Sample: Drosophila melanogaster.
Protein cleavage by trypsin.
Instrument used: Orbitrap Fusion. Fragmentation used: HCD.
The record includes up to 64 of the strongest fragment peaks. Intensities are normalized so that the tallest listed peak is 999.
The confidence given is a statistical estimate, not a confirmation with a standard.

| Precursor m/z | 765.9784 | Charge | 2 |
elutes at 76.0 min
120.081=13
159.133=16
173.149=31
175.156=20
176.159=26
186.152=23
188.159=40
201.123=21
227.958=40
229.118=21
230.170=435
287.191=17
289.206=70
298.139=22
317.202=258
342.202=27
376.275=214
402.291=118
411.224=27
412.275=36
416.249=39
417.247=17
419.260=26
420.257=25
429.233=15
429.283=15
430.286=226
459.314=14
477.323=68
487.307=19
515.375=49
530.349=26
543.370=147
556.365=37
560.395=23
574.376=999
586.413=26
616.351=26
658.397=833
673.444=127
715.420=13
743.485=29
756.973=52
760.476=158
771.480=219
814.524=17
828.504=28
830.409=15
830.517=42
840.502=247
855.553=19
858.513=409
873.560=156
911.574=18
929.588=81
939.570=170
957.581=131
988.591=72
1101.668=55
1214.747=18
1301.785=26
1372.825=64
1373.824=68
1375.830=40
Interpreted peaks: 376.275 (y1), 477.323 (y2), 574.376 (y3), 673.444 (y4), 760.476 (y5), 873.560 (y6), 988.591 (y7), 1101.668 (y8), 1214.747 (y9), 317.202 (b1), 430.286 (b2), 543.370 (b3), 658.397 (b4), 771.480 (b5), 858.513 (b6), 957.581 (b7), 459.314 (y2-H2O), 556.365 (y3-H2O), 855.553 (y6-H2O), 412.275 (b2-H2O), 840.502 (b6-H2O), 939.570 (b7-H2O), 289.206 (a1), 402.291 (a2), 515.375 (a3), 743.485 (a5), 830.517 (a6), 929.588 (a7), 756.973 (precursor-H2O^2), 201.123 (internal-IS), 229.118 (internal-LD), 342.202 (internal-LLD), 429.233 (internal-LDIS), 230.170 (tag ion)
Candidate: (+229.16)-SLLDISVPTK(+229.16), 99%
Modified residues: a TMT 6/10/11-plex tag on the N-terminus and a TMT 6/10/11-plex tag on K10; Precursor mass error: -0.8 ppm; Intensity explained: 87%; Backbone bonds with an ion: 9 of 9; Observed mass: 1529.942 Da